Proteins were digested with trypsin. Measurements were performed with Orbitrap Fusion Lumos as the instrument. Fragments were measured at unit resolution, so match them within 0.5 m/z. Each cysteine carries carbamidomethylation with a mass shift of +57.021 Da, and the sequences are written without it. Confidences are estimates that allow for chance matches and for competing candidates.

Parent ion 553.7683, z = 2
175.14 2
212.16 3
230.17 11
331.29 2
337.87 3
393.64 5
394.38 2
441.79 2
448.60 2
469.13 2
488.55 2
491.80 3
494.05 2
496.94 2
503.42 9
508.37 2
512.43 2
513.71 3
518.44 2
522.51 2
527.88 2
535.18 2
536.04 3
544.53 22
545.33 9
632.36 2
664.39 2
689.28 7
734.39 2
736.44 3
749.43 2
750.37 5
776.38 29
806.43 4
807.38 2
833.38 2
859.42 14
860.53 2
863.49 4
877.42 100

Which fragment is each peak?
y1	175.14
b2-H2O	212.16
b2	230.17
b3	331.29
y8(2+)	503.42
p-H2O(2+)	544.53
y4	632.36
y5	689.28
y6	776.38
y7-H2O	859.42
y7-H2O+i	860.53
y7	877.42

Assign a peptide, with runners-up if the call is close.
- TKTSGYMYR (very strong)

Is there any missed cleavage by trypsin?
Cleavage did not occur after K2; the total is 1.

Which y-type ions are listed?
y1, y4, y5, y6, y7 and y8.

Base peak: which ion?
That's y7 at m/z 877.42, in other words the last 7 residues (TSGYMYR), charge 1+.

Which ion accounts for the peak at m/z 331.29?
The ion b3 accounts for m/z 331.29: the first 3 residues (TKT), charge 1+.